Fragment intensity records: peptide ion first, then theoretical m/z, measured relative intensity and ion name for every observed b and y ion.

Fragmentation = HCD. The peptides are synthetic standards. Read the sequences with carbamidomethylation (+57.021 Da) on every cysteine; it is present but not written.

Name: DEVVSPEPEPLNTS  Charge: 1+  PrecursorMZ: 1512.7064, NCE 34
245.08 | 13 b2+
321.14 | 8 y3+
344.15 | 19 b3+
434.22 | 1 y4+
443.21 | 9 b4+
530.25 | 8 b5+
531.28 | 100 y5+
627.30 | 2 b6+
660.32 | 2 y6+
756.34 | 4 b7+
757.37 | 68 y7+
886.42 | 2 y8+
982.44 | 2 b9+
983.47 | 23 y9+
1070.50 | 13 y10+

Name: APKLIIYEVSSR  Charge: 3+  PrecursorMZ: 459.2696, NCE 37
169.10 | 10 b2+
175.12 | 30 y1+
262.15 | 14 y2+
289.15 | 1 y5++
297.19 | 14 b3+
349.18 | 75 y3+
410.28 | 47 b4+
448.25 | 100 y4+
464.78 | 2 b8++
523.36 | 61 b5+
577.29 | 76 y5+
636.44 | 35 b6+
740.36 | 49 y6+
799.51 | 5 b7+
853.44 | 4 y7+
928.55 | 4 b8+
966.53 | 3 y8+
1079.61 | 3 y9+

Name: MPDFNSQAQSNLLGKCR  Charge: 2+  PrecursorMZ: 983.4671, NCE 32
175.12 | 26 y1+
229.10 | 15 b2+
335.15 | 48 y2+
344.13 | 50 b3+
491.20 | 18 b4+
520.27 | 100 y4+
538.29 | 1 y9++
573.81 | 2 y10++
605.24 | 23 b5+
633.35 | 47 y5+
637.84 | 2 y11++
681.35 | 8 y12++
692.27 | 14 b6+
738.37 | 12 y13++
746.43 | 20 y6+
811.91 | 30 y14++
820.33 | 10 b7+
860.48 | 23 y7+
869.42 | 15 y15++
891.37 | 10 b8+
917.95 | 49 y16++
947.51 | 64 y8+
1019.43 | 6 b9+
1075.57 | 56 y9+
1106.46 | 2 b10+
1146.60 | 75 y10+
1220.50 | 3 b11+
1274.66 | 31 y11+
1333.58 | 3 b12+
1361.70 | 44 y12+
1446.67 | 2 b13+
1475.74 | 32 y13+
1622.81 | 9 y14+
1737.83 | 10 y15+
1791.82 | 1 b16+

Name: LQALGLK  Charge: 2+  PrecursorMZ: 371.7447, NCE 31
147.11 | 44 y1+
242.15 | 55 b2+
260.20 | 14 y2+
313.19 | 7 b3+
317.22 | 33 y3+
430.30 | 25 y4+
501.34 | 100 y5+
629.40 | 46 y6+

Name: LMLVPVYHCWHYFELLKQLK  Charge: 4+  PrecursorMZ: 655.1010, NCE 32
147.11 | 6 y1+
245.13 | 52 b2+
260.20 | 4 y2+
358.22 | 19 b3+
388.26 | 4 y3+
516.35 | 6 y4+
591.35 | 3 y9++
601.31 | 3 y13+++
629.43 | 4 y5+
655.67 | 9 y14+++
659.88 | 1 y10++
688.69 | 4 y15+++
721.04 | 100 y16+++
742.52 | 6 y6+
752.92 | 1 y11++
754.06 | 12 y17+++
832.93 | 8 y12++
871.56 | 6 y7+
901.46 | 14 y13++
983.00 | 25 y14++
1018.63 | 8 y8+
1032.53 | 7 y15++
1081.06 | 38 y16++
1130.59 | 1 y17++
1181.69 | 6 y9+

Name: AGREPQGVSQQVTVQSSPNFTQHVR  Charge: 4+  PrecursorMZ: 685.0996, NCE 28
175.12 | 29 y1+
274.19 | 17 y2+
348.67 | 24 b7++
398.21 | 31 b8++
411.25 | 29 y3+
414.21 | 21 b4+
441.73 | 25 b9++
499.76 | 73 y8++
505.75 | 26 b10++
539.30 | 25 y4+
569.78 | 56 b11++
586.79 | 27 y10++
619.32 | 21 b12++
619.32 | 21 y16+++
639.32 | 49 b6+
640.35 | 43 y5+
650.82 | 33 y11++
696.34 | 73 b7+
700.36 | 45 y12++
700.36 | 45 y19+++
750.88 | 48 y13++
795.41 | 91 b8+
800.42 | 53 y14++
864.44 | 24 y15++
882.44 | 46 b9+
998.52 | 100 y8+
1010.50 | 23 b10+
1085.55 | 34 y9+
1138.56 | 23 b11+
1172.58 | 44 y10+
1300.64 | 21 y11+

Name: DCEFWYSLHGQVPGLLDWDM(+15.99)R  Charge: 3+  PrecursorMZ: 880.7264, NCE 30
175.12 | 2 y1+
276.06 | 58 b2+
322.15 | 33 y2+
405.11 | 61 b3+
437.18 | 4 y3+
552.18 | 22 b4+
559.77 | 40 y9++
623.26 | 28 y4+
712.29 | 2 b11++
738.26 | 30 b5+
770.37 | 16 y13++
851.37 | 18 y6+
870.43 | 4 y15++
901.32 | 3 b6+
951.95 | 12 b16++
951.96 | 12 y16++
964.46 | 4 y7+
1021.48 | 14 y8+
1045.00 | 16 y17++
1118.53 | 100 y9+
1118.54 | 100 y18++
1183.06 | 4 y19++
1217.60 | 8 y10+
1402.68 | 10 y12+
1423.57 | 14 b11+
1522.64 | 12 b12+

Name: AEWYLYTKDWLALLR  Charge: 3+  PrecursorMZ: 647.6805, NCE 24
175.12 | 11 y1+
201.09 | 39 b2+
288.20 | 6 y2+
293.21 | 5 y5++
387.17 | 21 b3+
401.29 | 10 y3+
472.32 | 41 y4+
507.81 | 9 y8++
550.23 | 10 b4+
558.33 | 13 y9++
585.41 | 21 y5+
639.86 | 47 y10++
663.31 | 8 b5+
678.82 | 7 b10++
696.41 | 63 y11++
735.36 | 3 b11++
771.49 | 7 y6+
777.94 | 59 y12++
870.98 | 100 y13++
886.51 | 11 y7+
935.50 | 4 y14++
1014.61 | 2 y8+
1170.55 | 4 b9+
1356.63 | 3 b10+

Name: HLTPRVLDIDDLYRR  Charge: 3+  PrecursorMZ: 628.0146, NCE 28
175.12 | 33 y1+
251.15 | 22 b2+
304.19 | 45 y4++
352.20 | 3 b3+
361.70 | 58 y5++
419.21 | 2 y6++
466.77 | 8 b8++
475.76 | 100 y7++
494.28 | 2 y3+
533.27 | 2 y8++
580.82 | 8 b10++
638.34 | 7 b11++
722.39 | 8 y5+
765.92 | 8 y12++
816.45 | 26 y13++
854.46 | 28 b14++
872.99 | 14 y14++
932.53 | 39 b8+
1160.64 | 15 b10+
1275.67 | 11 b11+

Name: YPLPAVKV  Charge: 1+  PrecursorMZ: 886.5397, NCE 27
246.18 | 15 y2+
261.12 | 11 b2+
345.25 | 9 y3+
374.21 | 11 b3+
471.26 | 6 b4+
513.34 | 100 y5+
542.30 | 19 b5+
626.42 | 11 y6+
641.37 | 49 b6+
723.48 | 10 y7+
769.46 | 32 b7+